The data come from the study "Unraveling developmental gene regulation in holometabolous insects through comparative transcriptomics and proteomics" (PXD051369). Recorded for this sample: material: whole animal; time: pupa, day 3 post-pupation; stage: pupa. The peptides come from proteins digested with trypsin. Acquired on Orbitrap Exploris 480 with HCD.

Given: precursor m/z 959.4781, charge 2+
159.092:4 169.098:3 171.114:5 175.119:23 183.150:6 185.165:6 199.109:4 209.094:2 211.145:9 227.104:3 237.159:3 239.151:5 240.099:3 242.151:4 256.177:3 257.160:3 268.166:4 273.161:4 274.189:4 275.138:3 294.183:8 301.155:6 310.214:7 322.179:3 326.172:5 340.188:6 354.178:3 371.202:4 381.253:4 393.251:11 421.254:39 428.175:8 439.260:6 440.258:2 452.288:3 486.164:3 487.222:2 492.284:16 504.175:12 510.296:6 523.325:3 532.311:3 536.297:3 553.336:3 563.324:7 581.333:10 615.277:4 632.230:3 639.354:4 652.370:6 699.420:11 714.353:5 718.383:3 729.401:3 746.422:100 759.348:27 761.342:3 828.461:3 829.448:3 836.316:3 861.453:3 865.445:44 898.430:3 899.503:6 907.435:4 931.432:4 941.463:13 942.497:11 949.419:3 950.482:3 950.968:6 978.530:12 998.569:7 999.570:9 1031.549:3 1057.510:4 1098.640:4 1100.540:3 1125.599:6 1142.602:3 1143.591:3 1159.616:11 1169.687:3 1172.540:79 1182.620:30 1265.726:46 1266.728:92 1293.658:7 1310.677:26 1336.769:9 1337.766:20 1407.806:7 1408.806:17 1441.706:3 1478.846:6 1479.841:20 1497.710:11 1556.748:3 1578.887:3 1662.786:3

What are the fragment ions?
175.12 is y1, 274.19 is y2, 421.25 is y3, 746.42 is y6, 861.45 is y7, 1031.55 is y9, 1159.62 is y10, 1662.79 is y14, 256.18 is b2, 371.20 is b3, 759.35 is b6, 1057.51 is b9, 1172.54 is b10, 1497.71 is b13, 257.16 is y2-NH3, 729.40 is y6-NH3, 942.50 is y8-H2O, 1142.60 is y10-NH3, 239.15 is b2-NH3, 354.18 is b3-NH3, 950.48 is prec-H2O^2, 950.97 is prec-NH3^2, 326.17 is int(DPL), 504.18 is int(DLC[Carbamidomethyl]D)

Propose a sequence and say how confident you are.
VRDLC[Carbamidomethyl]DQAVDPLDFVR [confident]

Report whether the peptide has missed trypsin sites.
Uncut after R2; total 1.

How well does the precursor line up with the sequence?
Taking 959.4780 as the calculated m/z, the error equals +0.1 ppm.

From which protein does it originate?
Vinculin (A0A8R2M8N6), residues 599 to 614.